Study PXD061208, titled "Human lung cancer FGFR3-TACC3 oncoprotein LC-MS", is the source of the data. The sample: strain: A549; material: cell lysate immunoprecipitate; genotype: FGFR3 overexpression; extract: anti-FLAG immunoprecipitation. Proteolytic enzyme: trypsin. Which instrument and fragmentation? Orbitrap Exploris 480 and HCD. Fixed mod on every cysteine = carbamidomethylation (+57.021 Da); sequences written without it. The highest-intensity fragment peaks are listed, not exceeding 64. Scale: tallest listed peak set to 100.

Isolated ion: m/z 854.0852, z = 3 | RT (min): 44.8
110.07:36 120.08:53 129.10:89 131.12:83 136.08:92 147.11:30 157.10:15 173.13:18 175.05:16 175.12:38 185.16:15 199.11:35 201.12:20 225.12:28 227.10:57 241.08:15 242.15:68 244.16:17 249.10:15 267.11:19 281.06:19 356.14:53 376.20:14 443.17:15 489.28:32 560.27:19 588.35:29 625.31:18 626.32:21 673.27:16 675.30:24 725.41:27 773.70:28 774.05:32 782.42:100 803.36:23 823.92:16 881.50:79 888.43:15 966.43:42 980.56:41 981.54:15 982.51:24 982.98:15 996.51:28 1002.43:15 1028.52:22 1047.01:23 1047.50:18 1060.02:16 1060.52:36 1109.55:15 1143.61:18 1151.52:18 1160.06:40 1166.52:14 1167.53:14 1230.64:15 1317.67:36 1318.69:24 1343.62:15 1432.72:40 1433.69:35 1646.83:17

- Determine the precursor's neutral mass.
  Evaluating 3 × (m/z − 1.00728) gives 2559.234 Da.

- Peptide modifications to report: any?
  No, none.

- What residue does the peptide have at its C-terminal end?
  Arginine (R).

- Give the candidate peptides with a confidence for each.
  LQPEESTETLDSSYVVGHVLNSR (0.99)

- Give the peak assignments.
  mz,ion
175.12,y1+
376.20,y3+
489.28,y4+
588.35,y5+
725.41,y6+
782.42,y7+
881.50,y8+
980.56,y9+
1143.61,y10+
1230.64,y11+
1317.67,y12+
1432.72,y13+
1646.83,y15+
823.92,y15++
1047.01,y19++
1160.06,y21++
773.70,y21+++
242.15,b2+
1151.52,y21-NH3++
225.12,b2-NH3+
129.10,int. VG-CO
157.10,int. VG
199.11,int. PE-CO
227.10,int. PE
356.14,int. PEE
443.17,int. PEES
673.27,int. PEESTE
110.07,imm. H
136.08,imm. Y